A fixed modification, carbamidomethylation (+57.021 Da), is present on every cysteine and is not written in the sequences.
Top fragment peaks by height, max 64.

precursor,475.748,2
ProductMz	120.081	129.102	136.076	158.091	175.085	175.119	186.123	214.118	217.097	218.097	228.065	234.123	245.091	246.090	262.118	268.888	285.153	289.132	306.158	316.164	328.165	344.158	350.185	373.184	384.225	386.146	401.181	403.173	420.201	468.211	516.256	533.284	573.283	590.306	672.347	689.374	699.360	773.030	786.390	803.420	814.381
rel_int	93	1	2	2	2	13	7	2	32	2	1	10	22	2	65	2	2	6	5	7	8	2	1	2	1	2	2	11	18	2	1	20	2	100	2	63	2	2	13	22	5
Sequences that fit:
1) FNVGLNMR	99%
Formula: C41H67N13O11S
Theoretical neutral mass: 949.4804 Da
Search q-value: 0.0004
Protein match: Citron Rho-interacting kinase (CIT, O14578)
Location: 1365-1372
Organism: Homo sapiens
Precursor neutral mass: 949.481 Da
Residues the ladder does not order: none
Explained peaks: {"imm(F)": 120.081, "y1-NH3": 158.091, "y1": 175.119, "int(NV-CO)": 186.123, "int(NV)": 214.118, "int(NM-CO)": 218.097, "a2": 234.123, "b2-NH3": 245.091, "int(NM)": 246.090, "b2": 262.118, "int(GLN)": 285.153, "y2-NH3": 289.132, "y2": 306.158, "b3-NH3": 344.158, "int(NVGL)": 384.225, "b4-NH3": 401.181, "y3-NH3": 403.173, "y3": 420.201, "y4-NH3": 516.256, "y4": 533.284, "y5-NH3": 573.283, "y5": 590.306, "y6-NH3": 672.347, "y6": 689.374, "y7-NH3": 786.390, "y7": 803.420}

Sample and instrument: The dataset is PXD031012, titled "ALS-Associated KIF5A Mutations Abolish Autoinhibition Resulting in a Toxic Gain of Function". Organism(s): Homo sapiens. Sample conditions: strain: SK-N-AS; material: cell lysate; treatment: anti-V5 immunoprecipitation; time: 24 h after transfection; extract: V5 immunoprecipitate eluate; method: nanoLC C18, positive mode, DDA, Q Exactive. The peptides result from digestion with trypsin.